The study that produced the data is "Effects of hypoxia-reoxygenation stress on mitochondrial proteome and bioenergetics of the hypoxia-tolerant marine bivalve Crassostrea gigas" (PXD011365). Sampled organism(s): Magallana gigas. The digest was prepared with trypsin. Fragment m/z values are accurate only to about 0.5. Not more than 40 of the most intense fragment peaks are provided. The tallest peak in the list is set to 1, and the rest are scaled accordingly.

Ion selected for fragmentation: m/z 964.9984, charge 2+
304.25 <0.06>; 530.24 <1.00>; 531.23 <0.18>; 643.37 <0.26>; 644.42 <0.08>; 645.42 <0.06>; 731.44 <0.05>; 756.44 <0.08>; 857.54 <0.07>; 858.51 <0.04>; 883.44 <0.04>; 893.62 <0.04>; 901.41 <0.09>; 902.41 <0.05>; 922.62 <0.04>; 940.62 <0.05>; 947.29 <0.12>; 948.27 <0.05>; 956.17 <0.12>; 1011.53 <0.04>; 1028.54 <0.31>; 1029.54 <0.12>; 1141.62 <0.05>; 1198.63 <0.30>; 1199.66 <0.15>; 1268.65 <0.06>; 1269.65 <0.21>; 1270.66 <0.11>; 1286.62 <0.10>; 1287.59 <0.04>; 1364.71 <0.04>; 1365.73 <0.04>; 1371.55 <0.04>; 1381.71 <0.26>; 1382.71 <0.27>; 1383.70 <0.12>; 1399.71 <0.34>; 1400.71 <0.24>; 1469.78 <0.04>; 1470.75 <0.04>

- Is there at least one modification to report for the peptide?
  Yes, it is modified: carbamidomethylation on C2.

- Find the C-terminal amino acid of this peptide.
  Arginine, written R.

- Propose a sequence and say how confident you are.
  WC[Carbamidomethyl]LSLAGLGNTLLPEER
Certainty: 0.99

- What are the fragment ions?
  304.25 -> y(2), 530.24 -> y(4), 643.37 -> y(5), 756.44 -> y(6), 857.54 -> y(7), 1028.54 -> y(9), 1141.62 -> y(10), 1198.63 -> y(11), 1269.65 -> y(12), 1382.71 -> y(13), 1469.78 -> y(14), 731.44 -> b(6), 901.41 -> b(8), 1286.62 -> b(12), 1399.71 -> b(13), 1011.53 -> y(9)-NH3, 1364.71 -> y(13)-H2O, 1365.73 -> y(13)-NH3, 883.44 -> b(8)-H2O, 1268.65 -> b(12)-H2O, 1381.71 -> b(13)-H2O, 956.17 -> p-H2O^2, 531.23 -> y(4)+i, 644.42 -> y(5)+i, 858.51 -> y(7)+i, 902.41 -> b(8)+i, 1029.54 -> y(9)+i, 1199.66 -> y(11)+i, 1270.66 -> y(12)+i, 1287.59 -> b(12)+i, 1383.70 -> y(13)+i, 1400.71 -> b(13)+i, 1470.75 -> y(14)+i

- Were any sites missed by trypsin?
  Missed cleavages: none.